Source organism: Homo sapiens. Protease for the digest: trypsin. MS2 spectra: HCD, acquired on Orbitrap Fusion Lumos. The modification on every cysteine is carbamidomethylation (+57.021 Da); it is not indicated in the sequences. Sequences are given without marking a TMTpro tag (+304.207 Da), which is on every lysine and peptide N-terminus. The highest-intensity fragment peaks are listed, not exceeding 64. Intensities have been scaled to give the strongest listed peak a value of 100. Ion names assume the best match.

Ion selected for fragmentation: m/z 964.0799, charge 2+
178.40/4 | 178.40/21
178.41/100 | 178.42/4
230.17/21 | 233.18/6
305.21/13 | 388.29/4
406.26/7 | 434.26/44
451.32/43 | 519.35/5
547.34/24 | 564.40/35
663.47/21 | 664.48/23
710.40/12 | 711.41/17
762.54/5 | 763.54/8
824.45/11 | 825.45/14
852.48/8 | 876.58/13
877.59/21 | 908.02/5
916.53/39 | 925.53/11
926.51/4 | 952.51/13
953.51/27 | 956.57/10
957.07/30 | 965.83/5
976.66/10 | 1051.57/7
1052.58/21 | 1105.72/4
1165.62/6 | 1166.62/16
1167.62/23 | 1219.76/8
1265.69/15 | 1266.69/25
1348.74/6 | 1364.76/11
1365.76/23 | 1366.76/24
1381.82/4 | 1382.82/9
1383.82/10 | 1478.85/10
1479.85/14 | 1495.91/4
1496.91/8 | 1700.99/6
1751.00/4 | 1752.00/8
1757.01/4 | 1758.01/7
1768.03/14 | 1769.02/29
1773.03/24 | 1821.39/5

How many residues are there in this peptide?
It contains 11 residues.

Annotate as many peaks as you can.
| m/z | ion |
|---|---|
| 451.32 | y1 |
| 564.40 | y2 |
| 663.47 | y3 |
| 762.54 | y4 |
| 876.58 | y5 |
| 434.26 | b1 |
| 547.34 | b2 |
| 710.40 | b3 |
| 824.45 | b4 |
| 952.51 | b5 |
| 1051.57 | b6 |
| 1165.62 | b7 |
| 406.26 | a1 |
| 519.35 | a2 |
| 305.21 | intact tag |

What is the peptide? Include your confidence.
#1 EIYNQVNVVLK	near certain

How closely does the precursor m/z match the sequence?
The theoretical value, m/z 964.0790, yields a relative error of +0.9 ppm.

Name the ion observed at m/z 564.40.
Ion: y2. m/z: 564.40. Corresponds to the last 2 residues (LK), charge 1+.

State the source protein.
CYFIP-related Rac1 interactor B (CYRIB, Q9NUQ9), residues 34 to 44.

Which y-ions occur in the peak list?
y1, y2, y3, y4 and y5.